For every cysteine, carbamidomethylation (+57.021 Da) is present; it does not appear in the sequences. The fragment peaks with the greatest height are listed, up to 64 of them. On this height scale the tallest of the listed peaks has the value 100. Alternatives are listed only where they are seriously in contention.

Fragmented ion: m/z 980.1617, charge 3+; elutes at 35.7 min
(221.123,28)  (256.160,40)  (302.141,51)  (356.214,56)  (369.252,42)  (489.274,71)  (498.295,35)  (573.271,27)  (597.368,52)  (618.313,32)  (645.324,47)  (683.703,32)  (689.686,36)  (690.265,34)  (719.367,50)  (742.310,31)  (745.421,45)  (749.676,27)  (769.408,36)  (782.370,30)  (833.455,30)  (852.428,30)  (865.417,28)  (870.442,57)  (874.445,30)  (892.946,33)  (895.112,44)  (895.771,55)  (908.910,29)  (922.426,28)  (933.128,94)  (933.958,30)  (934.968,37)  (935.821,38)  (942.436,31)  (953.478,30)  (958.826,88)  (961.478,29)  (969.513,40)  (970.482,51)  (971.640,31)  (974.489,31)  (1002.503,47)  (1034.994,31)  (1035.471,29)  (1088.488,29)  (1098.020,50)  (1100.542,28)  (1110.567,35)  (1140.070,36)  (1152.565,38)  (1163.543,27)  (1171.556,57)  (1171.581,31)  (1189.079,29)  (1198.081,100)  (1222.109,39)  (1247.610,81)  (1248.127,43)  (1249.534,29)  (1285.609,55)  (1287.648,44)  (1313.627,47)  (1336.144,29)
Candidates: {"AALLEVFQEAHEQSVGM(+15.99)LHLTESINR": "highly likely"}
PTMs: oxidation on M17; Formula: C127H204N36O42S; Theoretical neutral mass: 2937.4655 Da; Mass error: -0.7 ppm; Cleavages seen: 11 of 25; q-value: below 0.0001; Organism: Mus musculus; Observed mass: 2937.463 Da; Residues the ladder does not order: A1-L3, Q8-A10, E12-L18, H19-L20, S23-R26
Peak identities:
m/z 489.274: y4
m/z 618.313: y5
m/z 719.367: y6
m/z 969.513: y8
m/z 865.417: y15^2
m/z 933.958: y16^2
m/z 1098.020: y19^2
m/z 1171.556: y20^2
m/z 1285.609: y22^2
m/z 895.112: y23^3
m/z 369.252: b4
m/z 498.295: b5
m/z 597.368: b6
m/z 1110.567: b20^2
m/z 1152.565: b21-17^2
m/z 958.826: prec-64^3
m/z 974.489: prec-17^3
m/z 356.214: internal-LLE

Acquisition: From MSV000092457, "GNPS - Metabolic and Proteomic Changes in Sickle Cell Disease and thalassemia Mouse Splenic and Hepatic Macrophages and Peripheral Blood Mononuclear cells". This sample is of Mus musculus origin. The protein sample was treated with trypsin for digestion. MS instrument: timsTOF Pro 2.